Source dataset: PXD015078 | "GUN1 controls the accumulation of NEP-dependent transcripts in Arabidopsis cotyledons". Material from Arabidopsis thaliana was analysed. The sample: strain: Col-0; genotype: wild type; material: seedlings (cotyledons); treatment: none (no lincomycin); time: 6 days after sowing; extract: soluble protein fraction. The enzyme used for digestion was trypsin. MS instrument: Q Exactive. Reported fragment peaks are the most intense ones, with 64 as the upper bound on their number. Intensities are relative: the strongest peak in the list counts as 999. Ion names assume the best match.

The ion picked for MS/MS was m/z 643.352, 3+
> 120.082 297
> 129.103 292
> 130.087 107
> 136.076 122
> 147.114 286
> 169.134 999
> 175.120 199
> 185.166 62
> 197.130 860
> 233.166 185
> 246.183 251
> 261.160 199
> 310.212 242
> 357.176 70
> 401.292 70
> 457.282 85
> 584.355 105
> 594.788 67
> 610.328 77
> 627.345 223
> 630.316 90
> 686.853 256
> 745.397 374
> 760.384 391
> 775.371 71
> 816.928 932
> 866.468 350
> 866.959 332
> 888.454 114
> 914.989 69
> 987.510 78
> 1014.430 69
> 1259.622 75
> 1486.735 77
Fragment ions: 120.082: immonium F, 129.103: y1-H2O, 130.087: y1-NH3, 147.114: y1, 169.134: a2, 197.130: b2, 233.166: int(LF-CO), 246.183: y2, 261.160: int(LF), 310.212: int(PVL), 457.282: int(PVLF), 594.788: y10(2+), 610.328: y16(3+), 630.316: y11(2+), 686.853: y12(2+), 745.397: y6, 760.384: y13(2+), 816.928: y14(2+), 866.468: y15(2+), 914.989: y16(2+), 1259.622: y11
Proposed peptides:
1) VPVLFIAGDRDPLC[Carbamidomethyl]EVK: very strong, 99%
Mods: carbamidomethylation on C14; Monoisotopic mass: 1927.0237 Da; Bond coverage: 10 of 16; Measured neutral mass: 1927.034 Da